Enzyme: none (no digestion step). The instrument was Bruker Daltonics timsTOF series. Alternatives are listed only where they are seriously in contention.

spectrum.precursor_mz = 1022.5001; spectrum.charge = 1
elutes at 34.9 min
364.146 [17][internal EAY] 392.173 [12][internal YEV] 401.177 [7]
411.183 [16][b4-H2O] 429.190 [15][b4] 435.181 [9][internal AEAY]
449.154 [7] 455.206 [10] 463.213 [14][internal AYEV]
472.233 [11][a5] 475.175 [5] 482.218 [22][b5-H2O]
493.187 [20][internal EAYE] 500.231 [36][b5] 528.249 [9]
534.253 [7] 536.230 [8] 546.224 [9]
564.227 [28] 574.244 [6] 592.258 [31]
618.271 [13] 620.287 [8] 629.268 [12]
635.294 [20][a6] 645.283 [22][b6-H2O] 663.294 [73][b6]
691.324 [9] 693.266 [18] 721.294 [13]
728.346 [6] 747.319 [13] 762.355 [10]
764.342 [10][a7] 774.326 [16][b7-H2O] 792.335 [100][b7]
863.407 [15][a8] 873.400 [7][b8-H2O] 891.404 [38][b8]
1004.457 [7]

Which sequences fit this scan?
EVAEAYEVL (99%)

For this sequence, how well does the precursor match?
Taking 1022.5041 as the calculated m/z, the error equals -3.9 ppm.

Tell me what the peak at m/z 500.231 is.
At m/z 500.231: b5, corresponding to the first 5 residues (EVAEA), charge 1+.

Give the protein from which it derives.
DnaJ homolog subfamily B member 7 (DNAJB7, Q7Z6W7), residues 48 to 56; the same sequence is also encoded elsewhere (other genes: 2).

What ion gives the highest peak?
Ion b7 is the peak at m/z 792.335: the first 7 residues (EVAEAYE), charge 1+.